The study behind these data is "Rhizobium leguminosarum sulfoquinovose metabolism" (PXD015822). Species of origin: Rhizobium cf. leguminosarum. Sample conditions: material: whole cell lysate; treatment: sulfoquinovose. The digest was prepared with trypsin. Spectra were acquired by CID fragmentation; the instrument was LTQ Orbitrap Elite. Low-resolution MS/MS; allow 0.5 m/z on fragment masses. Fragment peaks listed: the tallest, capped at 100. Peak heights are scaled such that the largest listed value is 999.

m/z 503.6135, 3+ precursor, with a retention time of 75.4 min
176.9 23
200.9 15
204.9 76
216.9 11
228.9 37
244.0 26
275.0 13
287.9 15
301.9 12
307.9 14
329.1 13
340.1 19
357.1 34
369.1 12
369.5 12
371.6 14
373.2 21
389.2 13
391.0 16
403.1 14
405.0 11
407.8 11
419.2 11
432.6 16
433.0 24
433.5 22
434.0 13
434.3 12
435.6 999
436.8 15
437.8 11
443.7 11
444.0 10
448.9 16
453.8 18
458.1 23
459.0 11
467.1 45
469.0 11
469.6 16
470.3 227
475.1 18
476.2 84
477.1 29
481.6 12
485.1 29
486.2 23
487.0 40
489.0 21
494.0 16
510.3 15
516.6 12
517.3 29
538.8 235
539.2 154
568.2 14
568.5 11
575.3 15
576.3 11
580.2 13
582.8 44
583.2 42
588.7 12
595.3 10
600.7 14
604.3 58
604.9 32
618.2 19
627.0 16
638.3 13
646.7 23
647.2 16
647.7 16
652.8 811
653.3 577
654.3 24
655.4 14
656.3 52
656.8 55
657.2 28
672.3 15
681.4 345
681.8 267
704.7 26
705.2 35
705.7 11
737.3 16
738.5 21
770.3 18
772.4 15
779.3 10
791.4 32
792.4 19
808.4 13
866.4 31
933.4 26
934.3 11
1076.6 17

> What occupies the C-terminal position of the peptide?
K = lysine.

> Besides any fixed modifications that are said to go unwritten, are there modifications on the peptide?
No.

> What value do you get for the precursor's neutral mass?
Mass (neutral) 1507.819 Da, computed as (m/z − 1.00728) × 3.

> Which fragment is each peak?
y3: 373.2
y7: 866.4
y9^2: 538.8
y10^2: 604.3
y11^2: 652.8
y12^2: 681.4
b4: 433.0

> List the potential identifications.
1) FGPMPIEVQHLLK [0.99]

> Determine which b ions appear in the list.
b4.